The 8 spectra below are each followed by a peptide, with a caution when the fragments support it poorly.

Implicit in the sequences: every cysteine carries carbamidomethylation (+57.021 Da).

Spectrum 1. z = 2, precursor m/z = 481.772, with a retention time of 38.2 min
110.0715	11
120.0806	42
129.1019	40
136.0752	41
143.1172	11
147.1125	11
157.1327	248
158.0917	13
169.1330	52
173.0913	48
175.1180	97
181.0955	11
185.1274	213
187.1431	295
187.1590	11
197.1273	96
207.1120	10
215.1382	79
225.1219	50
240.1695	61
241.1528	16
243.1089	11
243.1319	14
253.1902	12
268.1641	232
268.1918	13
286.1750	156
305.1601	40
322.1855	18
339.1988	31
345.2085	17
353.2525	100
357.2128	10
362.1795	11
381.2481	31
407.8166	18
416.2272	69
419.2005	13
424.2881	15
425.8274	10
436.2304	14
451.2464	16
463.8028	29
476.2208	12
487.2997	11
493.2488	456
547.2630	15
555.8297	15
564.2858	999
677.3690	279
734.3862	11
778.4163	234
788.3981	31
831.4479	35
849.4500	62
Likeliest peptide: LATLAGNFR (99%)
PTMs: none
Ions assigned:
110.0715	11	unknown
120.0806	42	imm F
129.1019	40	unknown
136.0752	41	unknown
143.1172	11	unknown
147.1125	11	unknown
157.1327	248	a2
158.0917	13	y1-NH3
169.1330	52	unknown
173.0913	48	AT internal
175.1180	97	y1
181.0955	11	unknown
185.1274	213	b2
187.1431	295	TL-CO internal
187.1590	11	unknown
197.1273	96	TL-H2O internal
207.1120	10	unknown
215.1382	79	TL internal
225.1219	50	unknown
240.1695	61	unknown
241.1528	16	unknown
243.1089	11	AGN internal
243.1319	14	unknown
253.1902	12	unknown
268.1641	232	b3-H2O
268.1918	13	unknown
286.1750	156	b3
305.1601	40	y2-NH3
322.1855	18	y2
339.1988	31	unknown
345.2085	17	unknown
353.2525	100	unknown
357.2128	10	ATLA internal
362.1795	11	unknown
381.2481	31	b4-H2O
407.8166	18	unknown
416.2272	69	y8-H2O^2
419.2005	13	y3-NH3
424.2881	15	unknown
425.8274	10	unknown
436.2304	14	y3
451.2464	16	unknown
463.8028	29	unknown
476.2208	12	y4-NH3
487.2997	11	unknown
493.2488	456	y4
547.2630	15	y5-NH3
555.8297	15	unknown
564.2858	999	y5
677.3690	279	y6
734.3862	11	unknown
778.4163	234	y7
788.3981	31	unknown
831.4479	35	y8-H2O
849.4500	62	y8

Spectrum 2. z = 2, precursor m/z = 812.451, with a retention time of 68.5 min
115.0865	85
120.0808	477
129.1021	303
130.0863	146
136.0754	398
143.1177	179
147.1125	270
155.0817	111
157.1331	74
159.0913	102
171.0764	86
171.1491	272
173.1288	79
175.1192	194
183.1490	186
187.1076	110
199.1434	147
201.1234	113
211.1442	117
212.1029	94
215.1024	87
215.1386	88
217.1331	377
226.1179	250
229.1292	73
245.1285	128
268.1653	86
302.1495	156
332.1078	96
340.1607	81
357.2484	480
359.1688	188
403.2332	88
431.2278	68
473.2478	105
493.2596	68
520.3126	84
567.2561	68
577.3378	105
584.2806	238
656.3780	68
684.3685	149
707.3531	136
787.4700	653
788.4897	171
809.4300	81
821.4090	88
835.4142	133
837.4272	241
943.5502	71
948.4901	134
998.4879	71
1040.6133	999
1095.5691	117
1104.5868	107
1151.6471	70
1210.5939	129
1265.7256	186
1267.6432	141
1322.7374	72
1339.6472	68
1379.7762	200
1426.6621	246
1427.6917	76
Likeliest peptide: PFGGPQPGVPLGYPIK (99%)
PTMs: none
Ions assigned:
115.0865	85	unknown
120.0808	477	imm F
129.1021	303	y1-H2O
130.0863	146	y1-NH3
136.0754	398	imm Y
143.1177	179	unknown
147.1125	270	y1
155.0817	111	GP internal
157.1331	74	unknown
159.0913	102	unknown
171.0764	86	unknown
171.1491	272	unknown
173.1288	79	unknown
175.1192	194	unknown
183.1490	186	PL-CO internal
187.1076	110	unknown
199.1434	147	unknown
201.1234	113	unknown
211.1442	117	PL internal
212.1029	94	GGP internal
215.1024	87	unknown
215.1386	88	unknown
217.1331	377	a2
226.1179	250	PQ internal
229.1292	73	unknown
245.1285	128	b2
268.1653	86	PLG internal
302.1495	156	b3
332.1078	96	unknown
340.1607	81	GGPQ internal
357.2484	480	y3
359.1688	188	b4
403.2332	88	unknown
431.2278	68	PLGY internal
473.2478	105	unknown
493.2596	68	unknown
520.3126	84	y4
567.2561	68	b6-NH3
577.3378	105	y5
584.2806	238	b6
656.3780	68	unknown
684.3685	149	unknown
707.3531	136	unknown
787.4700	653	y7
788.4897	171	unknown
809.4300	81	a9
821.4090	88	unknown
835.4142	133	unknown
837.4272	241	b9
943.5502	71	y9
948.4901	134	unknown
998.4879	71	unknown
1040.6133	999	y10
1095.5691	117	unknown
1104.5868	107	b12
1151.6471	70	y11-NH3
1210.5939	129	unknown
1265.7256	186	y12
1267.6432	141	b13
1322.7374	72	y13
1339.6472	68	unknown
1379.7762	200	y14
1426.6621	246	unknown
1427.6917	76	unknown

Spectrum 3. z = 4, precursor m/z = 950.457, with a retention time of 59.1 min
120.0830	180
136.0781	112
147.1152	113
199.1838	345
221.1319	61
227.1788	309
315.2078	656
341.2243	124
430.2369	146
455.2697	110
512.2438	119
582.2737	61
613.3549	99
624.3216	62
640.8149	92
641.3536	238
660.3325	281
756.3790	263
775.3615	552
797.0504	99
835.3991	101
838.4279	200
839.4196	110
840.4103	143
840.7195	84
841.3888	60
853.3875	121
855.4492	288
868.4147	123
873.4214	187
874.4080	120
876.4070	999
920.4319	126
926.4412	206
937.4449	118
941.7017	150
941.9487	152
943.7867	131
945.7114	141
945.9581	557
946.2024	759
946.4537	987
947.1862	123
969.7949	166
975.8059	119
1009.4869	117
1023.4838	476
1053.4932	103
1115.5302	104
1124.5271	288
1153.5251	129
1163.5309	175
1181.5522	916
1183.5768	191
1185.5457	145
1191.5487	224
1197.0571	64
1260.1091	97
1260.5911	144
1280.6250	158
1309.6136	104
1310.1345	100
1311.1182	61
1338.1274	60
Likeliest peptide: Q[Deamidated]MSATAKGRVRLLNNWDVCADMVGTFTDTEDPAK (30%); QMSATAKGRVRLLNNWDVCADMVGTFTDTEDPAK with an M+1 precursor (20%); QMSATAKGRVRLLN[Deamidated]NWDVCADMVGTFTDTEDPAK (20%); QMSATAKGRVRLLNN[Deamidated]WDVCADMVGTFTDTEDPAK (20%)
Ions assigned (first sequence):
120.0830	180	imm F
136.0781	112	unknown
147.1152	113	y1
199.1838	345	LL-CO internal
221.1319	61	unknown
227.1788	309	LL internal
315.2078	656	y3
341.2243	124	LLN internal
430.2369	146	y4
455.2697	110	LLNN internal
512.2438	119	y9^2
582.2737	61	y11-H2O^2
613.3549	99	unknown
624.3216	62	unknown
640.8149	92	y12^2
641.3536	238	unknown
660.3325	281	y6
756.3790	263	unknown
775.3615	552	y7
797.0504	99	unknown
835.3991	101	unknown
838.4279	200	unknown
839.4196	110	unknown
840.4103	143	b22^3
840.7195	84	unknown
841.3888	60	unknown
853.3875	121	unknown
855.4492	288	unknown
868.4147	123	unknown
873.4214	187	unknown
874.4080	120	unknown
876.4070	999	y8
920.4319	126	unknown
926.4412	206	unknown
937.4449	118	unknown
941.7017	150	unknown
941.9487	152	unknown
943.7867	131	unknown
945.7114	141	unknown
945.9581	557	precursor-H2O^4
946.2024	759	precursor-NH3^4
946.4537	987	precursor-NH3^4+i
947.1862	123	unknown
969.7949	166	unknown
975.8059	119	unknown
1009.4869	117	unknown
1023.4838	476	y9
1053.4932	103	unknown
1115.5302	104	unknown
1124.5271	288	y10
1153.5251	129	unknown
1163.5309	175	y11-H2O
1181.5522	916	y11
1183.5768	191	unknown
1185.5457	145	unknown
1191.5487	224	unknown
1197.0571	64	unknown
1260.1091	97	b22^2
1260.5911	144	unknown
1280.6250	158	y12
1309.6136	104	unknown
1310.1345	100	unknown
1311.1182	61	unknown
1338.1274	60	unknown

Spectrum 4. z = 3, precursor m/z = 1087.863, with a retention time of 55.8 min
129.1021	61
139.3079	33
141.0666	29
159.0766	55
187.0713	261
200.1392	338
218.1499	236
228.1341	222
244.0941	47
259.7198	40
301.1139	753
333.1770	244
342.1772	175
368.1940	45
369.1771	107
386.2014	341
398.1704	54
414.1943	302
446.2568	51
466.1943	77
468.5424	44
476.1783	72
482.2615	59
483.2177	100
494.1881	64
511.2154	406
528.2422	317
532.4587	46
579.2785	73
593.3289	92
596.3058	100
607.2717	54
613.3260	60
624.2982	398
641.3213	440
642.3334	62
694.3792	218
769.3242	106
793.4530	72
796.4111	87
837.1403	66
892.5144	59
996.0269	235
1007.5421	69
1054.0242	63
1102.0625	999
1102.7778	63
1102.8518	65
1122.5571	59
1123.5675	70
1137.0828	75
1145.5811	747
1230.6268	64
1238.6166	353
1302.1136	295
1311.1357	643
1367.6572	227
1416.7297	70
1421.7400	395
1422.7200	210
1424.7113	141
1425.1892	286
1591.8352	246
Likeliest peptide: [Acetyl]-ENINICWSPDGQTIAVGNKDDVVTFIDAK (99%)
PTMs: acetylation on the N-terminus
Ions assigned:
129.1021	61	y1-H2O
139.3079	33	unknown
141.0666	29	unknown
159.0766	55	unknown
187.0713	261	unknown
200.1392	338	y2-H2O
218.1499	236	y2
228.1341	222	AVG internal
244.0941	47	unknown
259.7198	40	unknown
301.1139	753	DGQ internal
333.1770	244	y3
342.1772	175	NIN internal
368.1940	45	unknown
369.1771	107	unknown
386.2014	341	unknown
398.1704	54	PDGQ internal
414.1943	302	unknown
446.2568	51	y4
466.1943	77	unknown
468.5424	44	unknown
476.1783	72	unknown
482.2615	59	unknown
483.2177	100	unknown
494.1881	64	unknown
511.2154	406	unknown
528.2422	317	unknown
532.4587	46	unknown
579.2785	73	unknown
593.3289	92	y5
596.3058	100	unknown
607.2717	54	unknown
613.3260	60	unknown
624.2982	398	unknown
641.3213	440	unknown
642.3334	62	unknown
694.3792	218	y6
769.3242	106	b6-NH3
793.4530	72	y7
796.4111	87	y15^2
837.1403	66	unknown
892.5144	59	y8
996.0269	235	y19^2
1007.5421	69	y9
1054.0242	63	unknown
1102.0625	999	y21^2
1102.7778	63	unknown
1102.8518	65	unknown
1122.5571	59	y10
1123.5675	70	y10+i
1137.0828	75	y22-NH3^2
1145.5811	747	y22^2
1230.6268	64	unknown
1238.6166	353	y23^2
1302.1136	295	unknown
1311.1357	643	unknown
1367.6572	227	unknown
1416.7297	70	unknown
1421.7400	395	y13
1422.7200	210	unknown
1424.7113	141	unknown
1425.1892	286	unknown
1591.8352	246	y15

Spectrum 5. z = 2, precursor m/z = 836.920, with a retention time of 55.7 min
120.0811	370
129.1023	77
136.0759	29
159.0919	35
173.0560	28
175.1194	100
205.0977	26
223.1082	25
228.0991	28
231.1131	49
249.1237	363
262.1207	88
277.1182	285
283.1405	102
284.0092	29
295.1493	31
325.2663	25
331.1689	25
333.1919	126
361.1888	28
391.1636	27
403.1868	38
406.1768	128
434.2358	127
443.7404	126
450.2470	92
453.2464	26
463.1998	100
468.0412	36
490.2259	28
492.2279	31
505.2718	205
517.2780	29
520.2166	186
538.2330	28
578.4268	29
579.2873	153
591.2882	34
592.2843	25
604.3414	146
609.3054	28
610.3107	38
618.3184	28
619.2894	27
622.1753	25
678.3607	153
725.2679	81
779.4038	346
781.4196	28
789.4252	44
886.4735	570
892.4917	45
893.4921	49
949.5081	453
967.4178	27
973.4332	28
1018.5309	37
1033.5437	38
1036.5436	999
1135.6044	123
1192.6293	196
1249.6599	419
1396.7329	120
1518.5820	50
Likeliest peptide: EFFGGVSGLTVEQFR (99%)
PTMs: none
Ions assigned:
120.0811	370	imm F
129.1023	77	unknown
136.0759	29	unknown
159.0919	35	unknown
173.0560	28	unknown
175.1194	100	y1
205.0977	26	FG internal
223.1082	25	unknown
228.0991	28	unknown
231.1131	49	unknown
249.1237	363	a2
262.1207	88	FGG internal
277.1182	285	b2
283.1405	102	unknown
284.0092	29	unknown
295.1493	31	unknown
325.2663	25	unknown
331.1689	25	unknown
333.1919	126	unknown
361.1888	28	FGGV internal
391.1636	27	unknown
403.1868	38	unknown
406.1768	128	b3-H2O
434.2358	127	unknown
443.7404	126	unknown
450.2470	92	y3
453.2464	26	unknown
463.1998	100	b4-H2O
468.0412	36	unknown
490.2259	28	unknown
492.2279	31	unknown
505.2718	205	unknown
517.2780	29	unknown
520.2166	186	b5-H2O
538.2330	28	b5
578.4268	29	unknown
579.2873	153	y4
591.2882	34	unknown
592.2843	25	unknown
604.3414	146	unknown
609.3054	28	unknown
610.3107	38	unknown
618.3184	28	unknown
619.2894	27	b6-H2O
622.1753	25	unknown
678.3607	153	y5
725.2679	81	unknown
779.4038	346	y6
781.4196	28	unknown
789.4252	44	unknown
886.4735	570	unknown
892.4917	45	y7
893.4921	49	y7+i
949.5081	453	y8
967.4178	27	unknown
973.4332	28	unknown
1018.5309	37	y9-H2O
1033.5437	38	unknown
1036.5436	999	y9
1135.6044	123	y10
1192.6293	196	y11
1249.6599	419	y12
1396.7329	120	y13
1518.5820	50	unknown

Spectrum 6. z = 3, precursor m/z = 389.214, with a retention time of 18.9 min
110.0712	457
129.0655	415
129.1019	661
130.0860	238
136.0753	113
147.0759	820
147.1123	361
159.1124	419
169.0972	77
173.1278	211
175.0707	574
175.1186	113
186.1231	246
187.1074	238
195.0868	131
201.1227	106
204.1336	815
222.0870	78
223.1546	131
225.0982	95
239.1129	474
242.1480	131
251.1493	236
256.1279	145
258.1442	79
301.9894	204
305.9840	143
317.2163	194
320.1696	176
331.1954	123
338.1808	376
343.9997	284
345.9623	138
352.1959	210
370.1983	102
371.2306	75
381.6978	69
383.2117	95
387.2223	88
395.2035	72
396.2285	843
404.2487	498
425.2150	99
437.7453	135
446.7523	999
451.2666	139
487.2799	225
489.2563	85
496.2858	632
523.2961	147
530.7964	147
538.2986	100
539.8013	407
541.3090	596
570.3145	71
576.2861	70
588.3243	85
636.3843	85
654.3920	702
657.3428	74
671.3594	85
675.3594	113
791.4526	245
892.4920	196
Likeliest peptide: SSVTHLHSIGK (99%)
PTMs: none
Ions assigned:
110.0712	457	imm H
129.0655	415	unknown
129.1019	661	y1-H2O
130.0860	238	y1-NH3
136.0753	113	unknown
147.0759	820	a2
147.1123	361	y1
159.1124	419	y3^2
169.0972	77	unknown
173.1278	211	VT-CO internal
175.0707	574	b2
175.1186	113	unknown
186.1231	246	y2-H2O
187.1074	238	y2-NH3
195.0868	131	unknown
201.1227	106	VT internal
204.1336	815	y2
222.0870	78	unknown
223.1546	131	HL-CO internal
225.0982	95	HS internal
239.1129	474	TH internal
242.1480	131	unknown
251.1493	236	HL internal
256.1279	145	b3-H2O
258.1442	79	SIG internal
301.9894	204	unknown
305.9840	143	unknown
317.2163	194	y3
320.1696	176	VTH-H2O internal
331.1954	123	y9^3
338.1808	376	VTH internal
343.9997	284	unknown
345.9623	138	unknown
352.1959	210	THL internal
370.1983	102	unknown
371.2306	75	unknown
381.6978	69	b7^2
383.2117	95	precursor-H2O^3
387.2223	88	y4-NH3
395.2035	72	HSIG internal
396.2285	843	y7^2
404.2487	498	y4
425.2150	99	b8^2
437.7453	135	y8-H2O^2
446.7523	999	y8^2
451.2666	139	VTHL internal
487.2799	225	y9-H2O^2
489.2563	85	THLH internal
496.2858	632	y9^2
523.2961	147	y5-H2O
530.7964	147	y10-H2O^2
538.2986	100	unknown
539.8013	407	y10^2
541.3090	596	y5
570.3145	71	unknown
576.2861	70	unknown
588.3243	85	unknown
636.3843	85	y6-H2O
654.3920	702	y6
657.3428	74	unknown
671.3594	85	unknown
675.3594	113	unknown
791.4526	245	y7
892.4920	196	y8

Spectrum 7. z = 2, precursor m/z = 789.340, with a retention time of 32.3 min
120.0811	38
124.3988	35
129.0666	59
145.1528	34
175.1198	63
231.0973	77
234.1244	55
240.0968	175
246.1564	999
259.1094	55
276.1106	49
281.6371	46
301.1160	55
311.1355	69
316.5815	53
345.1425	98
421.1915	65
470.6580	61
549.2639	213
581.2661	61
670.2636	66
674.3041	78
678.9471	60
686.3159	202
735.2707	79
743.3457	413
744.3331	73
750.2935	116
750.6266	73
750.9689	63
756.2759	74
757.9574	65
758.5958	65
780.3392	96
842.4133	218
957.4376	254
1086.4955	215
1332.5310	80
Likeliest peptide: TENFEDVGHSTDAR (90%)
PTMs: none
Ions assigned:
120.0811	38	imm F
124.3988	35	unknown
129.0666	59	unknown
145.1528	34	unknown
175.1198	63	y1
231.0973	77	b2
234.1244	55	unknown
240.0968	175	unknown
246.1564	999	y2
259.1094	55	unknown
276.1106	49	unknown
281.6371	46	unknown
301.1160	55	unknown
311.1355	69	unknown
316.5815	53	unknown
345.1425	98	b3
421.1915	65	unknown
470.6580	61	unknown
549.2639	213	y5
581.2661	61	unknown
670.2636	66	unknown
674.3041	78	y12^2
678.9471	60	unknown
686.3159	202	y6
735.2707	79	unknown
743.3457	413	y7
744.3331	73	unknown
750.2935	116	unknown
750.6266	73	unknown
750.9689	63	unknown
756.2759	74	unknown
757.9574	65	unknown
758.5958	65	unknown
780.3392	96	precursor-H2O^2
842.4133	218	y8
957.4376	254	y9
1086.4955	215	y10
1332.5310	80	b12

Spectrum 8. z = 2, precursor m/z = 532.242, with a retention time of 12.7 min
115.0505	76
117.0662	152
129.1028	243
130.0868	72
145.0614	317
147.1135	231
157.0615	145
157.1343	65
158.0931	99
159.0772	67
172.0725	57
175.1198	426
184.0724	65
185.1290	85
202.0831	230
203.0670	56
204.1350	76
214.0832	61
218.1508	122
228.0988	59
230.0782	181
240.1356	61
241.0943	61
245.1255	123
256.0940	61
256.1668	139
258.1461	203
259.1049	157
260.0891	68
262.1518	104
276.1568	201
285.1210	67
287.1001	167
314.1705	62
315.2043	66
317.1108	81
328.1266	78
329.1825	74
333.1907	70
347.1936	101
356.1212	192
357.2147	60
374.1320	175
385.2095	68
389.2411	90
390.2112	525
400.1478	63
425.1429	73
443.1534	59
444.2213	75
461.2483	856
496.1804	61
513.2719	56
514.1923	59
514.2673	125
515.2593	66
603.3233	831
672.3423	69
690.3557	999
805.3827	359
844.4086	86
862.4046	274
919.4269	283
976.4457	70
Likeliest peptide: SGGGDSAAAGASR (99%)
PTMs: none
Ions assigned:
115.0505	76	GG internal
117.0662	152	a2
129.1028	243	unknown
130.0868	72	unknown
145.0614	317	b2
147.1135	231	unknown
157.0615	145	unknown
157.1343	65	unknown
158.0931	99	y1-NH3
159.0772	67	SA internal
172.0725	57	GGG internal
175.1198	426	y1
184.0724	65	b3-H2O
185.1290	85	unknown
202.0831	230	b3
203.0670	56	DS internal
204.1350	76	unknown
214.0832	61	unknown
218.1508	122	unknown
228.0988	59	unknown
230.0782	181	GGD internal
240.1356	61	unknown
241.0943	61	b4-H2O
245.1255	123	y2-NH3
256.0940	61	unknown
256.1668	139	unknown
258.1461	203	unknown
259.1049	157	b4
260.0891	68	GDS internal
262.1518	104	y2
276.1568	201	unknown
285.1210	67	unknown
287.1001	167	GGGD internal
314.1705	62	unknown
315.2043	66	unknown
317.1108	81	GGDS internal
328.1266	78	unknown
329.1825	74	unknown
333.1907	70	y3
347.1936	101	unknown
356.1212	192	b5-H2O
357.2147	60	unknown
374.1320	175	b5
385.2095	68	unknown
389.2411	90	unknown
390.2112	525	y4
400.1478	63	unknown
425.1429	73	unknown
443.1534	59	b6-H2O
444.2213	75	y5-NH3
461.2483	856	y5
496.1804	61	unknown
513.2719	56	unknown
514.1923	59	b7-H2O
514.2673	125	unknown
515.2593	66	y6-NH3
603.3233	831	y7
672.3423	69	y8-H2O
690.3557	999	y8
805.3827	359	y9
844.4086	86	unknown
862.4046	274	y10
919.4269	283	y11
976.4457	70	y12

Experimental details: In terms of species, the sample is from Homo sapiens. Fragment ions were generated by HCD.